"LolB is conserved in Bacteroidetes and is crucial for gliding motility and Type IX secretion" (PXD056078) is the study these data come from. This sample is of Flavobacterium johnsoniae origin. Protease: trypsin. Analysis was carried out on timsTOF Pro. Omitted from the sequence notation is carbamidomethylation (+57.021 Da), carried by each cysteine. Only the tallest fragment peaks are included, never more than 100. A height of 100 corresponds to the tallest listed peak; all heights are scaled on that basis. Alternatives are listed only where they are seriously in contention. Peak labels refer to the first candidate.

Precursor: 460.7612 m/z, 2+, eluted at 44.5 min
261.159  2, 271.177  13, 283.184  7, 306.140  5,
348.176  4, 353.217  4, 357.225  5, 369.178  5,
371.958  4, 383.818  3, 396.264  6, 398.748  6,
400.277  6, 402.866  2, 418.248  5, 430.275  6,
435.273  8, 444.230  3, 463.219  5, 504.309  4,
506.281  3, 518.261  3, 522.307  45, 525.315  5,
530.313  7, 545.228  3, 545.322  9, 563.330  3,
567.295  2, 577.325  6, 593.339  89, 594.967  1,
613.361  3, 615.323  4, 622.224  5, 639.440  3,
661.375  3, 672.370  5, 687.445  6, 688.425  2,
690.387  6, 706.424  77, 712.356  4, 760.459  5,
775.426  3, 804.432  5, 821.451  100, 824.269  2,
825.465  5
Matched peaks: internal FL = 261.159 | y2-NH3 = 271.177 | y3-NH3 = 418.248 | y3 = 435.273 | y4 = 522.307 | y5 = 593.339 | y6 = 706.424 | y7-NH3 = 804.432 | y7 = 821.451
Assignment: VDIASFLR - 0.99
Modifications: none
Elemental formula: C42H69N11O12
Calculated mass: 919.5127 Da
Mass error: -5.3 ppm
Matched intensity: 66%
Bonds covered: 5 of 7
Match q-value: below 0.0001
Residues whose order the peaks leave open: F6-R8